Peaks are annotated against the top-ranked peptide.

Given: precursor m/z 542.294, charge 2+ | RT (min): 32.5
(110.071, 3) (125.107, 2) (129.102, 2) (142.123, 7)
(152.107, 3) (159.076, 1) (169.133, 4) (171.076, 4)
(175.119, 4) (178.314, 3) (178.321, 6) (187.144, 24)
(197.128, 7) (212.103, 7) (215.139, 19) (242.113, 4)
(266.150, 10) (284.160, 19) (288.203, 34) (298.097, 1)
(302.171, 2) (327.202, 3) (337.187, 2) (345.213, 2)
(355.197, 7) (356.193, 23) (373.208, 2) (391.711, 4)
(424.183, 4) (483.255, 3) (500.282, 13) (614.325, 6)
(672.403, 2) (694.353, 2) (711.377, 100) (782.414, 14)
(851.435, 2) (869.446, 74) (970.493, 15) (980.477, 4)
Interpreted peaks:
175.119	y1
288.203	y2
500.282	y4
614.325	y5
711.377	y6
356.193	y6(2+)
782.414	y7
391.711	y7(2+)
869.446	y8
970.493	y9
215.139	b2
302.171	b3
373.208	b4
483.255	y4-17
694.353	y6-17
851.435	y8-18
197.128	b2-18
284.160	b3-18
355.197	b4-18
187.144	a2
345.213	a4
159.076	internal-SA
212.103	internal-PN
424.183	internal-PNPD
Candidate sequences:
#1 LTSAPNPDLR | 0.99
Mods: none; Monoisotopic mass: 1082.5720 Da; Matched intensity: 87%; Bond coverage: 8 of 9; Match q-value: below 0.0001; Measured neutral mass: 1082.573 Da; Stretches of unproven order: P7-D8

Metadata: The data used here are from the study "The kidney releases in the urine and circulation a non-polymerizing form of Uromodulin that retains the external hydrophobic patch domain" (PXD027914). Experimental condition: organism: Homo sapiens; method: Orbitrap Fusion Lumos, trypsin digest, EThcD. enzyme=trypsin. Fragmentation type: HCD.